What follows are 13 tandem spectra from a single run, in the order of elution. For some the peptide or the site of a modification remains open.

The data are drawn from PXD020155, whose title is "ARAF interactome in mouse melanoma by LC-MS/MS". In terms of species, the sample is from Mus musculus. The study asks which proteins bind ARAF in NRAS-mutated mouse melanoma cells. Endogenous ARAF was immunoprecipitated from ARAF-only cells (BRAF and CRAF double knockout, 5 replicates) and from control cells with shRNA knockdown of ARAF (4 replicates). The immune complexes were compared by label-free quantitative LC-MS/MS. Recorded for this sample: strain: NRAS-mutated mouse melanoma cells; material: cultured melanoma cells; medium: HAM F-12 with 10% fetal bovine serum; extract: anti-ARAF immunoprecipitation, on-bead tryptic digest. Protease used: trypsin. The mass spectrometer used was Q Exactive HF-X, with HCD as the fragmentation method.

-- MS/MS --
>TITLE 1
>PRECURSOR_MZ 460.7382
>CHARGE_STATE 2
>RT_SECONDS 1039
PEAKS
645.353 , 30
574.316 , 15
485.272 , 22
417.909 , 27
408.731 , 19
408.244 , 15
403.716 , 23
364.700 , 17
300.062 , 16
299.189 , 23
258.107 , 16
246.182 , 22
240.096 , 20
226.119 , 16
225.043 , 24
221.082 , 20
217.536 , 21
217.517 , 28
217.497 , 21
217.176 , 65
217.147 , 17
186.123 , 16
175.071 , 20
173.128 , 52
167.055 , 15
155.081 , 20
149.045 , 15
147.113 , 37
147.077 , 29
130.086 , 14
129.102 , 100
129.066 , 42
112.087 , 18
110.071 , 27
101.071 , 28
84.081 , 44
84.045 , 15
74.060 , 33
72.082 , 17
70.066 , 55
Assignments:
mz,ion
147.11,y1 +K
246.18,y2 +V
574.32,y5 +AQE
645.35,y6 +A
175.07,b2 +SS
129.10,y1-18
130.09,y1-17
485.27,y4-18
364.70,y7-18^2
258.11,b3-18
147.08,a2
72.08,immonium V
74.06,immonium T
84.05,immonium E-18
84.08,immonium K-17
101.07,immonium Q
Ranking:
1. SSTAAQEVK, probability 90%
Theoretical neutral mass: 919.4611 Da | Explained intensity: 43% | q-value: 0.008 | Stretches of unproven order: A5-E7

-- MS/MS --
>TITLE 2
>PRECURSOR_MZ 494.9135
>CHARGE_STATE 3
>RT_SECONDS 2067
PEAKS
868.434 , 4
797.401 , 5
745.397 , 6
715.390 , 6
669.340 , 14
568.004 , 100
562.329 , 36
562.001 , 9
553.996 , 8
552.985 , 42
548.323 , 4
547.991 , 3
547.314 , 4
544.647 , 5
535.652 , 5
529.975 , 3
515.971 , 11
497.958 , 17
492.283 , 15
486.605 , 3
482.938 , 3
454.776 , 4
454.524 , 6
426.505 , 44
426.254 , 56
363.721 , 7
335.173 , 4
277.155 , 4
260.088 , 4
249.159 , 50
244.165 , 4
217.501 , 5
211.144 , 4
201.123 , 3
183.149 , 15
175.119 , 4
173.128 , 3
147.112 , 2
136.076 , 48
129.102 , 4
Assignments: no assignments
Ranking: not identified

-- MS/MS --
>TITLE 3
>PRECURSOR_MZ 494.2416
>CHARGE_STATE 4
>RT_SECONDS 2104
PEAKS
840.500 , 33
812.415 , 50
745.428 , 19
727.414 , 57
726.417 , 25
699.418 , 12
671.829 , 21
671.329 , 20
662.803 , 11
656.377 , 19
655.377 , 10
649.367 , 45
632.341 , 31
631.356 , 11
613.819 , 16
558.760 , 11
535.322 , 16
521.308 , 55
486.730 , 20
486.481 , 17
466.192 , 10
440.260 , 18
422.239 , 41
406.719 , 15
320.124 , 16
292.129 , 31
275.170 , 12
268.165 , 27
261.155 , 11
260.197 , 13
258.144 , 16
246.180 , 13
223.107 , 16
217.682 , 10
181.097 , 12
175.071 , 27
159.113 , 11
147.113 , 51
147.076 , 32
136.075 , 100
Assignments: no assignments
Ranking: unassigned

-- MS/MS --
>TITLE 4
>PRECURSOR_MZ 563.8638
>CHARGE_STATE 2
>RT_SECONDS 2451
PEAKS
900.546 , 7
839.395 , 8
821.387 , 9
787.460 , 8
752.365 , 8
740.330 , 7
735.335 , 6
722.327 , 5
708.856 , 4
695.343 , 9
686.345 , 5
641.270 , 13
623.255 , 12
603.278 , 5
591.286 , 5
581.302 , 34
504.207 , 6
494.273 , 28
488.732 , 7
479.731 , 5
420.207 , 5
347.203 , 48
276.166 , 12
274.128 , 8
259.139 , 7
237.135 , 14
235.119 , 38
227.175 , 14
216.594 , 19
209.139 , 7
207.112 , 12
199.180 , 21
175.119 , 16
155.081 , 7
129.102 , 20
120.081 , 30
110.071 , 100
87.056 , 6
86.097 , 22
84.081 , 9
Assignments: no assignments
Ranking: not identified
A peptide near this m/z would explain some peaks: HPGSFDVVHVKDANGNSFATR [z=4] - y1 175.12, b2 235.12, y2 276.17, y3 347.20, y4 494.27, y5 581.30, b6 641.27, y6 695.34, y7 752.37

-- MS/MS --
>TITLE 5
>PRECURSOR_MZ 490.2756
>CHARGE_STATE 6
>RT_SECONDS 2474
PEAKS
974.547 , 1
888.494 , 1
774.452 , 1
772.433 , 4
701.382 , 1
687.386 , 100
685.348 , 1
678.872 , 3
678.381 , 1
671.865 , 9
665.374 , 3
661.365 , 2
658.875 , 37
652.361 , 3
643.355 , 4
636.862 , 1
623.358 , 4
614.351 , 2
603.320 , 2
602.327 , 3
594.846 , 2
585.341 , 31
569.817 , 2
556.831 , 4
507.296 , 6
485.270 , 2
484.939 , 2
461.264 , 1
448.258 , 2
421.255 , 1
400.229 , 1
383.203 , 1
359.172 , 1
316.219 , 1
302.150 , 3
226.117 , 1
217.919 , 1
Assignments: no assignments
Ranking: unassigned

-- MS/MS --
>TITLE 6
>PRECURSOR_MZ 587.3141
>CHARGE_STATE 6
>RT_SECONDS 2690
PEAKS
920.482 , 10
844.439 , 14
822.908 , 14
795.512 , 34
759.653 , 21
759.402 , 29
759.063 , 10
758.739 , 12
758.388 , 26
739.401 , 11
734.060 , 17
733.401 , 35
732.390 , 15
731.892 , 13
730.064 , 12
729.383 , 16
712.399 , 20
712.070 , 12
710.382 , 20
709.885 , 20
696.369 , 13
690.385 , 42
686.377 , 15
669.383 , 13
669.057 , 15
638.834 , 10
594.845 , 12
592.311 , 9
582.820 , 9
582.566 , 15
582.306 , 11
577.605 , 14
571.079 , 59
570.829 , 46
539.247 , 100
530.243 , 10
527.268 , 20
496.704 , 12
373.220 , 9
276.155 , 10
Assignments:
mz,ion
373.22,y3 +PTR
795.51,y7
594.85,y11^2
709.89,y13^2 +TE
582.31,y16^3 +QPT
592.31,b18^3
710.38,y13^2+i
Ranking:
1. AGPSTAPGTGRHWALRGTQPTTEGQAHPLVLPTR, probability 35%
2. another sequence or form, probability 65%

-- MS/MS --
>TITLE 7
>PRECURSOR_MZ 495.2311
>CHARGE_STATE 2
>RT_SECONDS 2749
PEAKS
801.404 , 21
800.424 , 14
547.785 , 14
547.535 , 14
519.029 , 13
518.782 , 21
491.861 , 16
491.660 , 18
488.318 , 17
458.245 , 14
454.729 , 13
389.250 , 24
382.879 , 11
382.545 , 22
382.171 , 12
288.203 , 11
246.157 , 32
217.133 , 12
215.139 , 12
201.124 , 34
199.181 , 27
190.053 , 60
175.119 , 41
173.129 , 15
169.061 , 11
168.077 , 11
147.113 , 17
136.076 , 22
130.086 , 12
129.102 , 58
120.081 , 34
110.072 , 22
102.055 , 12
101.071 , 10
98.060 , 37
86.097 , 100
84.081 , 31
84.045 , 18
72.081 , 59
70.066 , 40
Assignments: no assignments
Ranking: unidentified

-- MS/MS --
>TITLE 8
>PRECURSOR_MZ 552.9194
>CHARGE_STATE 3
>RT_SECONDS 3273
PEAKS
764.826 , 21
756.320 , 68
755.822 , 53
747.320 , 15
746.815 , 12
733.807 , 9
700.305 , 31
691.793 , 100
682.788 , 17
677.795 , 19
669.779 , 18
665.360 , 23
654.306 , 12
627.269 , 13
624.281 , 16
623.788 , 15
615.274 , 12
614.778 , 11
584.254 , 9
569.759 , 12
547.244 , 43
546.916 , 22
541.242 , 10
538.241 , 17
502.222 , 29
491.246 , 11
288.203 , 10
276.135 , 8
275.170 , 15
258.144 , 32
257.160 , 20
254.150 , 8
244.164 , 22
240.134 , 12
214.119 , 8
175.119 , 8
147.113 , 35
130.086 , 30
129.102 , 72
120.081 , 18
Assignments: no assignments
Ranking: no confident match

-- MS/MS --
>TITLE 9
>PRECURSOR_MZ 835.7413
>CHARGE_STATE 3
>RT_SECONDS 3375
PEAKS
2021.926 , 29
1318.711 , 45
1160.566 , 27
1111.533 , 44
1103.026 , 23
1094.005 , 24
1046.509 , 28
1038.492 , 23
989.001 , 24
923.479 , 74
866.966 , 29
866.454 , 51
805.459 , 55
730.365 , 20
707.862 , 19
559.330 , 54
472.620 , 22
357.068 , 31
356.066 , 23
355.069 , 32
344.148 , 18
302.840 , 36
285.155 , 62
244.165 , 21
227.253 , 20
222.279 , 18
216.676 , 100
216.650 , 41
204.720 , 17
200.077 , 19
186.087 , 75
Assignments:
mz,ion
559.33,y5
805.46,y7 +FV
1318.71,y12
866.45,y16^2
923.48,y17^2 +N
989.00,y18^2 +M
1046.51,y19^2 +D
1160.57,y21^2 +VE
186.09,b2 +NA
285.16,b3 +V
Ranking:
1. NAVEDMNGQDINGQTIFVGRAQK, probability 90%
Theoretical neutral mass: 2504.2078 Da | Explained intensity: 45% | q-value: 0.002 | Stretches of unproven order: N1-A2, G8-I11, N12-I16, F17-V18, G19-K23

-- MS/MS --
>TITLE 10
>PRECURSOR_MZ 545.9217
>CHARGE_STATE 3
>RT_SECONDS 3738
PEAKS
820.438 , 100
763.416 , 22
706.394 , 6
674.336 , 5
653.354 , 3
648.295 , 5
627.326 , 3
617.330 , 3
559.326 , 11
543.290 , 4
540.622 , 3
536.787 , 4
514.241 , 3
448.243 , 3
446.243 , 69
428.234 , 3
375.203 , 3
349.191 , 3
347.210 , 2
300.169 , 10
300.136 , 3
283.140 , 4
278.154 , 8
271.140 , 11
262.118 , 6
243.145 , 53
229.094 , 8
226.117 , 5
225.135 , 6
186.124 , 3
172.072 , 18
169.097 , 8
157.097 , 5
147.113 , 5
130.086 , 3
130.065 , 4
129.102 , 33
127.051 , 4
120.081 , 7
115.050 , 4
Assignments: no assignments
Ranking: none found

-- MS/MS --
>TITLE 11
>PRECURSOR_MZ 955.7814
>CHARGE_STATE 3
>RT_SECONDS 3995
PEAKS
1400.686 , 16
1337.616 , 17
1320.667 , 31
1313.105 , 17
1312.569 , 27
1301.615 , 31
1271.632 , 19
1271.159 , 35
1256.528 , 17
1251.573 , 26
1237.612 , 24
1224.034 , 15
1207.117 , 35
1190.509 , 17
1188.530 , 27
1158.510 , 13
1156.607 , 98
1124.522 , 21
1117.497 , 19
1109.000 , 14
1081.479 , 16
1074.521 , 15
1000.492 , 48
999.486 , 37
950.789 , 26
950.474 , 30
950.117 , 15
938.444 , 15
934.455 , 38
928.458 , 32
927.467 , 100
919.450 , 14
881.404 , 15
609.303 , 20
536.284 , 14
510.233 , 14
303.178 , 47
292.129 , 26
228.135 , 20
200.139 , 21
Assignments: no assignments
Ranking: none found

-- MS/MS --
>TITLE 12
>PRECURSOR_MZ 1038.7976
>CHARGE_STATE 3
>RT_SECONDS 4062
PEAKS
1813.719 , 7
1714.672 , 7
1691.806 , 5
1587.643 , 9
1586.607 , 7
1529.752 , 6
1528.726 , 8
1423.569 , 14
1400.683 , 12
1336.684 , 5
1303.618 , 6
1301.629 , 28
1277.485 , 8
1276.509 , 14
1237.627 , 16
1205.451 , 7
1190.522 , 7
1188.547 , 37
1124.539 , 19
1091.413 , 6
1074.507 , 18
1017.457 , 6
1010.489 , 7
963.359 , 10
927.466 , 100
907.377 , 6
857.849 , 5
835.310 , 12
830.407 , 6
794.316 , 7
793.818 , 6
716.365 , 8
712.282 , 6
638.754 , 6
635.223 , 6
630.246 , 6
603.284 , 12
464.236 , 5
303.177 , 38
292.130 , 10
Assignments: no assignments
Ranking: unknown

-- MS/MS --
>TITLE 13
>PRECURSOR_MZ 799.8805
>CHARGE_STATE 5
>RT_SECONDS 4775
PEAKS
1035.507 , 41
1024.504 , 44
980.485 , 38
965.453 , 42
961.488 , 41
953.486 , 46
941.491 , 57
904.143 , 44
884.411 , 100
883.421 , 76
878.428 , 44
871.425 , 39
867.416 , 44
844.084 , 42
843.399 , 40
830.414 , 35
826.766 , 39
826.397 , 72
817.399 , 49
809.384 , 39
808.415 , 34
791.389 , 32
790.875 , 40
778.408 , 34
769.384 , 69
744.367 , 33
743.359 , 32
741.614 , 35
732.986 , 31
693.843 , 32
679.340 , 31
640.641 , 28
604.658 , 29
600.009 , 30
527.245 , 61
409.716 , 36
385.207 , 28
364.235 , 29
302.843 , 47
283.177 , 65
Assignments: no assignments
Ranking: not identified